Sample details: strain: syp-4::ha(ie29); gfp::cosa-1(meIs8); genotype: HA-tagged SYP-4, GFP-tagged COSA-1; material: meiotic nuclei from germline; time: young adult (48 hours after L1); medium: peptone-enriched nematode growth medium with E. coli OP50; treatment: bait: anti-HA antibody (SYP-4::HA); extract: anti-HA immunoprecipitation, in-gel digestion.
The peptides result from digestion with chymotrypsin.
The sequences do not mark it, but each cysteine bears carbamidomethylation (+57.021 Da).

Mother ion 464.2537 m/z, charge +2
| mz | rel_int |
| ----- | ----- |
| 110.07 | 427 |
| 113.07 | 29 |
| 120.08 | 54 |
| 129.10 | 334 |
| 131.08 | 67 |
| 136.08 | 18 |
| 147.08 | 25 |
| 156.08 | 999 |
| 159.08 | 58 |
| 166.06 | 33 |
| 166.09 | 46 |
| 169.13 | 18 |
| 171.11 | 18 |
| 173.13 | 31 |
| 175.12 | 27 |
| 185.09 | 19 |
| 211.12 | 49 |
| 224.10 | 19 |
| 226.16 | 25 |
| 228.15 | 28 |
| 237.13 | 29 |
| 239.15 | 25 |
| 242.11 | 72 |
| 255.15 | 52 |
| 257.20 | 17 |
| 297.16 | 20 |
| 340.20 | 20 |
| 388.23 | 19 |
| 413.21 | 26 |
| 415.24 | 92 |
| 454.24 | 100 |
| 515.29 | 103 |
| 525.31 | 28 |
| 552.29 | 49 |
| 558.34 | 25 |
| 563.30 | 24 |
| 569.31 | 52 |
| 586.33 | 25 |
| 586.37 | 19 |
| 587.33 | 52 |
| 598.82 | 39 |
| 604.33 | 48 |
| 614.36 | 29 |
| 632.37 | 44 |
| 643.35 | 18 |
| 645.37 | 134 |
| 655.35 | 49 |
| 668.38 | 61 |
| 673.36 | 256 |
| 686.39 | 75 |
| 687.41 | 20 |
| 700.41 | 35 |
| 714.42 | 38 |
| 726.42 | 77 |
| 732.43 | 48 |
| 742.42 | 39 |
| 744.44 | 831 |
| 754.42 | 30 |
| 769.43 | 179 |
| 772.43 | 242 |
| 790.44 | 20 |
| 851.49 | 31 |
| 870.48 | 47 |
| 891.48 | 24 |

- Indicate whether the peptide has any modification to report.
  No modification to report.

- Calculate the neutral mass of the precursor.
  926.493 Da [(m/z − 1.00728) × 2].

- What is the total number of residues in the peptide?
  9 amino acid residues.

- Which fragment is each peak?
  y1 +H at 156.08 | y2 +V at 255.15 | y4 +AS at 413.21 | y5 +R at 569.31 | y6 +V at 668.38 | y7 +T at 769.43 | y8 +T at 870.48 | b2 +GT at 159.08 | b5 +TVR at 515.29 | b6 +A at 586.33 | b7 +S at 673.36 | b8 +V at 772.43 | y2-H2O at 237.13 | y5-NH3 at 552.29 | b3-H2O at 242.11 | b7-H2O at 655.35 | b8-H2O at 754.42 | a2 at 131.08 | a6 at 558.34 | a7 at 645.37 | a8 at 744.44 | internal RA at 228.15 | H immonium at 110.07

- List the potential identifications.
  GTTVRASVH
Match probability: 99%
Alternative assignments: n/a